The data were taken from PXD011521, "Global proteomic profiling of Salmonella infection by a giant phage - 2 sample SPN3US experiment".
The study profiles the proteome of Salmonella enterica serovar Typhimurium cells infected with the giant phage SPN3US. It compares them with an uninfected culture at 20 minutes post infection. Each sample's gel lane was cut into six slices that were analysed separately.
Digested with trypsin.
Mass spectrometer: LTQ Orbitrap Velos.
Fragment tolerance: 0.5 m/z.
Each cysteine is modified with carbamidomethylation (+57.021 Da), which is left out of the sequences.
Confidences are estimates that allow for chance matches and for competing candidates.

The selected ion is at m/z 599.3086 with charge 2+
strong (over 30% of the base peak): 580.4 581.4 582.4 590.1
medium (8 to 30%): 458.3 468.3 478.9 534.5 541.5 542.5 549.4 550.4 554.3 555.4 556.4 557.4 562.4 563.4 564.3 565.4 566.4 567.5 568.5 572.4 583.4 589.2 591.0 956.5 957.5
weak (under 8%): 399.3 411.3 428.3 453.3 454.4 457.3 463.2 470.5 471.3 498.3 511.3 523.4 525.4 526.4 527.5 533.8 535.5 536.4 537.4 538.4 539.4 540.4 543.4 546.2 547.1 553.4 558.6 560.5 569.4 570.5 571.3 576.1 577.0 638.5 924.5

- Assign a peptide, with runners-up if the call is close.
  LQGNM(ox)GIGHVR
Match confidence: 99%
Alternative assignments: none

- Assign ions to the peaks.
  411.3 -> y3+, 468.3 -> y4+, 478.9 -> y9++, 560.5 -> b5+, 564.3 -> y5-NH3+, 581.4 -> y5+, 590.1 -> parent-H2O++, 638.5 -> y6+, 924.5 -> b9+, 956.5 -> y9+, 957.5 -> y9+ isotope

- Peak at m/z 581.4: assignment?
  At m/z 581.4 the ion is y5+, which denotes the last 5 residues (IGHVR), charge 1+.

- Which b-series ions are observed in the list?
  b5 and b9.